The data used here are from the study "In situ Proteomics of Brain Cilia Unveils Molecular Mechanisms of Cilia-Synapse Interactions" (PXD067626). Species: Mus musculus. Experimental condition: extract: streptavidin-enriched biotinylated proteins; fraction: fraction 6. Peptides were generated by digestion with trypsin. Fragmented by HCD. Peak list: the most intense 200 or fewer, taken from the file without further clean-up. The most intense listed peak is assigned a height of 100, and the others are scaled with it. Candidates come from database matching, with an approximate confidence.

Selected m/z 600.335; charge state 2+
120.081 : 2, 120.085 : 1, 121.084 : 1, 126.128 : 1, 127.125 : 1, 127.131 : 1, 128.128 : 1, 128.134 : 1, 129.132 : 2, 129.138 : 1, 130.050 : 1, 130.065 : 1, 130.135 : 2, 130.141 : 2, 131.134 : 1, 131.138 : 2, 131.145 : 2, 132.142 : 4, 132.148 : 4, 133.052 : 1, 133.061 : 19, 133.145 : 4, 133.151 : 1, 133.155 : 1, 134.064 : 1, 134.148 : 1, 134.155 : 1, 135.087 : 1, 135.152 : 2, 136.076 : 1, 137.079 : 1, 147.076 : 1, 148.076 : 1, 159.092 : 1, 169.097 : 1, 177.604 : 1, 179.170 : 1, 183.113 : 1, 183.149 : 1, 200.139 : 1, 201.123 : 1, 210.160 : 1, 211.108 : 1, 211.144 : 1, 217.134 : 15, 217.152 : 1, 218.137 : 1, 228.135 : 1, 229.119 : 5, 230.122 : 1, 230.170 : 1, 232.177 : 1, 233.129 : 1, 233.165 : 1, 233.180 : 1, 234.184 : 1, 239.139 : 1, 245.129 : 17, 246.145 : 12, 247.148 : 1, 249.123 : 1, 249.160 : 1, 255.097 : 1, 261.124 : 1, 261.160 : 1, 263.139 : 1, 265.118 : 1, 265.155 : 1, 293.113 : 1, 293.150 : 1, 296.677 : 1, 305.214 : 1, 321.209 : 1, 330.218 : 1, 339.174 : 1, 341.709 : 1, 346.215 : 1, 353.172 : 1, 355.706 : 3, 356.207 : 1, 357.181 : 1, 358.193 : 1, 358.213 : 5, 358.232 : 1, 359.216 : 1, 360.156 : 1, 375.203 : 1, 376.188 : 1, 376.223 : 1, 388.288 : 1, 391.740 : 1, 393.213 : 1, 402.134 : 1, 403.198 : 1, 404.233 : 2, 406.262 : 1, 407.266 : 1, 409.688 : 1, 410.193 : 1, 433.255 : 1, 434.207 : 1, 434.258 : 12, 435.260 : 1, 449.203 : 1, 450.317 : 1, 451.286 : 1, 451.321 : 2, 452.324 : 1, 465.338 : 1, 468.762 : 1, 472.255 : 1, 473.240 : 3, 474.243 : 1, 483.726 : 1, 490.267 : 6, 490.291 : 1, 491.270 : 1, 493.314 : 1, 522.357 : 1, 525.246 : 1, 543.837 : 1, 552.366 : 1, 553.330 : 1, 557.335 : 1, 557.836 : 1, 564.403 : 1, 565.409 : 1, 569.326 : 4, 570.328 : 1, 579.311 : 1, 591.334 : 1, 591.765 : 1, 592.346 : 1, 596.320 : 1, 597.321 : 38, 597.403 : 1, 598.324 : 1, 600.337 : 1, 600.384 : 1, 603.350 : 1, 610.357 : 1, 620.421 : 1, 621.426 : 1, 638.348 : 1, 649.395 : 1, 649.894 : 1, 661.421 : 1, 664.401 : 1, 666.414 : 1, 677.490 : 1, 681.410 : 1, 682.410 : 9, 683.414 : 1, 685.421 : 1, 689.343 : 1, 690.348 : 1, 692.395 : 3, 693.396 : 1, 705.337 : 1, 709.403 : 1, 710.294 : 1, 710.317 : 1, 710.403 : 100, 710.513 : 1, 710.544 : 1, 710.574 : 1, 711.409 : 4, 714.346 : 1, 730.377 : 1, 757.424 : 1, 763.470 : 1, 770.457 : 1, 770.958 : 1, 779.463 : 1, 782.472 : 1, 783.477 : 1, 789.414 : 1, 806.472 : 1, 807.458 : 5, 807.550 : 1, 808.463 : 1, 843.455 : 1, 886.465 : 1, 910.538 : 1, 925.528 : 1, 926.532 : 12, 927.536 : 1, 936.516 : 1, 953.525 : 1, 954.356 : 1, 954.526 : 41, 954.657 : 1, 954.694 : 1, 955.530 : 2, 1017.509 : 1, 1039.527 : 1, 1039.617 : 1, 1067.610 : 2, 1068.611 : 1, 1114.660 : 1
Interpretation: (+304.21)-EYLPFLN
Probability: 99%
Alternative assignments: none in contention
Modifications: a TMTpro tag on the N-terminus
Formula: C52[13C]7H87N9[15N]2O15
Theoretical neutral mass: 1198.6559 Da
Protein: Elongator complex protein 1 (Elp1, Q7TT37)
Order not fixed by the main ion series: none
Fragment matches: {"120.081": "imm. F", "121.084": "imm. F+i", "126.128": "reporter", "127.125": "reporter", "127.131": "reporter", "128.128": "reporter", "128.134": "reporter", "129.132": "reporter", "129.138": "reporter", "130.135": "reporter", "130.141": "reporter", "131.134": "reporter", "131.138": "reporter", "131.145": "reporter", "132.142": "reporter", "132.148": "reporter", "133.145": "reporter", "133.151": "reporter", "133.155": "reporter", "134.148": "reporter", "134.155": "reporter", "135.152": "reporter", "136.076": "imm. Y", "137.079": "imm. Y+i", "183.149": "internal-LP-28", "211.144": "internal-LP", "217.134": "internal-PF-28", "218.137": "internal-PF-28+i", "228.135": "y2-18", "229.119": "y2-17", "230.122": "y2-17+i", "233.165": "internal-FL-28", "245.129": "internal-PF", "246.145": "y2", "247.148": "y2+i", "261.160": "internal-FL", "305.214": "whole tag", "358.213": "internal-LPF", "359.216": "internal-LPF+i", "375.203": "y3-18", "376.188": "y3-17", "393.213": "y3", "406.262": "a1", "407.266": "a1+i", "434.258": "b1", "435.260": "b1+i", "472.255": "y4-18", "473.240": "y4-17", "474.243": "y4-17+i", "490.267": "y4", "491.270": "y4+i", "569.326": "a2", "570.328": "a2+i", "579.311": "b2-18", "591.334": "parent-18^2", "597.321": "b2", "598.324": "b2+i", "600.337": "parent^2", "603.350": "y5", "682.410": "a3", "683.414": "a3+i", "692.395": "b3-18", "693.396": "b3-18+i", "710.403": "b3", "779.463": "a4", "807.458": "b4", "808.463": "b4+i", "926.532": "a5", "927.536": "a5+i", "936.516": "b5-18", "954.526": "b5", "955.530": "b5+i", "1039.617": "a6", "1067.610": "b6", "1068.611": "b6+i"}